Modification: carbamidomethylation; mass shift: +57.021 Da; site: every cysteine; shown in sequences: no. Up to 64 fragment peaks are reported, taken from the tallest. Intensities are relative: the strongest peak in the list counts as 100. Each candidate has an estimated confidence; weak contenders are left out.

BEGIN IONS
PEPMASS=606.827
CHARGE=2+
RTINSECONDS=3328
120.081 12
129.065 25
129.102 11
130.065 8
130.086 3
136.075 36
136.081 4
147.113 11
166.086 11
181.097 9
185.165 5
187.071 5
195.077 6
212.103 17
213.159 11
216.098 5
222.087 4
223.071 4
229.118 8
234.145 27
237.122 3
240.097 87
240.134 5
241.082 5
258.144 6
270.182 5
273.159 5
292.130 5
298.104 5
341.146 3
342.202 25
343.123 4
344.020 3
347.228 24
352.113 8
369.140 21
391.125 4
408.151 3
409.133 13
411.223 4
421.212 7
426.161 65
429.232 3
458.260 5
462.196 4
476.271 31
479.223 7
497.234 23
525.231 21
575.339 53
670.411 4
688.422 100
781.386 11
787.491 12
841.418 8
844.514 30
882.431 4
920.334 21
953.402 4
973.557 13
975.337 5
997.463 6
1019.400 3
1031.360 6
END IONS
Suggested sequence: (-17.03)-QQEGVIVELSK
ID confidence: 0.80
Also possible: (-17.03)-QQEGVIVEISK - 0.20
Neutral mass: 1211.639 Da
Ion assignments (first sequence): y6 = 688.422 | b2 = 240.097 | b4 = 426.161 | y5 = 575.339 | y4 = 476.271 | y8 = 844.514 | y2 = 234.145 | internal-IVE = 342.202 | y3 = 347.228 | a5 = 497.234 | b5 = 525.231 | b3 = 369.140 | a2 = 212.103 | y9 = 973.557 | b4-NH3 = 409.133 | y7 = 787.491 | internal-VI = 213.159 | y1-H2O = 129.102 | y1 = 147.113 | internal-VE = 229.118 | b3-NH3 = 352.113 | internal-VI-CO = 185.165 | y4-H2O = 458.260 | internal-EG = 187.071 | internal-GVI = 270.182 | y6-H2O = 670.411 | b2-NH3 = 223.071 | b2-H2O = 222.087 | a3 = 341.146 | b4-H2O = 408.151 | internal-VELS = 429.232 | y1-NH3 = 130.086

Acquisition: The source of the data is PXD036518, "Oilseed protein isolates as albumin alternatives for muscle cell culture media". Recorded for this sample: organism: Glycine max; material: soybean protein isolate; extract: alkaline extraction, acid precipitation, soluble at pH 7.2, ultrafiltration 3 kDa. Proteolytic enzyme: trypsin. Which instrument and fragmentation? Orbitrap Exploris 480 and HCD.